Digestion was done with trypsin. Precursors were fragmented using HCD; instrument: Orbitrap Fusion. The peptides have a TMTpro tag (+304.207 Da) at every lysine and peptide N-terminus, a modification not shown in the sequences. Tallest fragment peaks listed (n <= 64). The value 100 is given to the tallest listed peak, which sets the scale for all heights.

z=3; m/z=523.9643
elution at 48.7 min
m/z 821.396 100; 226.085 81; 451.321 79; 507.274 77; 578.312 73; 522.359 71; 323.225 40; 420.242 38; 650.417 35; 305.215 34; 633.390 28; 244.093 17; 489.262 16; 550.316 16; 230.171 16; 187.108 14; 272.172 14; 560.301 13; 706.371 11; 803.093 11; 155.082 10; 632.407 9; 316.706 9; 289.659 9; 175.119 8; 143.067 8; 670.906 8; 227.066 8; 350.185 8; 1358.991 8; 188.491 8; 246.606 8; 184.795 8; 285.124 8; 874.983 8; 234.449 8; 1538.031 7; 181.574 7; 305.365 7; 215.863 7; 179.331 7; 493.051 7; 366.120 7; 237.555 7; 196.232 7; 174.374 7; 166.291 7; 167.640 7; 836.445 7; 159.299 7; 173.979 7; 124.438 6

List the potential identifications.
{"DSAQDVQAK": 0.99}

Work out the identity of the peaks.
{"internal QD": 244.09, "tag ion": 305.22, "b1": 420.24, "y1": 451.32, "b2-18": 489.26, "b2": 507.27, "y2": 522.36, "a3": 550.32, "b3-18": 560.30, "b3": 578.31, "y3-18": 632.41, "y3-17": 633.39, "y3": 650.42, "b4": 706.37, "b5": 821.40}

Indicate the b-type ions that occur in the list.
b1, b2, b3, b4 and b5.

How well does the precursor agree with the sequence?
+3.5 ppm, based on a calculated m/z of 523.9625.

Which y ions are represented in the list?
y1, y2 and y3.

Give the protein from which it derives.
Protein flightless-1 homolog (Flii, Q5RKI5), residues 435 to 443.